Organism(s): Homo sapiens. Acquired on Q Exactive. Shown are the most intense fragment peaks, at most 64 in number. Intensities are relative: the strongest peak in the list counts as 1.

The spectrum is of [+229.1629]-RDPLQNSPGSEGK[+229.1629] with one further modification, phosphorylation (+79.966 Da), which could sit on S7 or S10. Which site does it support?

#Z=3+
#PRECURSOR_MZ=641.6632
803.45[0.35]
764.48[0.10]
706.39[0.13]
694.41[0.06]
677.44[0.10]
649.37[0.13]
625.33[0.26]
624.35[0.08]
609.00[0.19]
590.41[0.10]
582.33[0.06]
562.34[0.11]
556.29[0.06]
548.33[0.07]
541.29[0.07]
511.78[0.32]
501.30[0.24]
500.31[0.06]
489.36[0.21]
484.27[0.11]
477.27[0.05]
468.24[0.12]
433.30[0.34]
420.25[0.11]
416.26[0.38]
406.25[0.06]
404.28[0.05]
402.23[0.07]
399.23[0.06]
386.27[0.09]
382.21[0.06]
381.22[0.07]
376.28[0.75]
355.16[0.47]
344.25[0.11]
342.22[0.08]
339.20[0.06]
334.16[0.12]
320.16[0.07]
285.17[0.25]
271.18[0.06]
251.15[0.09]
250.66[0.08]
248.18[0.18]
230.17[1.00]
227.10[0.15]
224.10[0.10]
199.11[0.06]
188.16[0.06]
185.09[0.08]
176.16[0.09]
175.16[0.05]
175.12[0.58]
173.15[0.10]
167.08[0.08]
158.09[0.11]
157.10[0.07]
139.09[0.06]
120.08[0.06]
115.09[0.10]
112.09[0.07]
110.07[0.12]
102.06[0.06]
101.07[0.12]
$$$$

Site: S7. Peptide: [+229.1629]-RDPLQNS[+79.9663]PGSEGK[+229.1629]. For y4 at 649.37, y5 at 706.39 and y6 at 803.45, S7 gives a match and placement on S10 gives none.

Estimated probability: 0.99
What each peak is: [(230.17, "tag ion"), (376.28, "y1"), (803.45, "y6"), (433.30, "y2"), (511.78, "b7-H3PO4^2"), (501.30, "b2"), (609.00, "precursor-H3PO4^3"), (706.39, "y5"), (649.37, "y4"), (101.07, "imm Q"), (420.25, "b5^2"), (562.34, "y3"), (484.27, "b2-NH3"), (251.15, "b2^2"), (386.27, "b1"), (112.09, "imm R-NH3"), (402.23, "y6^2"), (694.41, "b4-NH3"), (339.20, "int(PLQ)"), (102.06, "imm E"), (477.27, "b6^2")]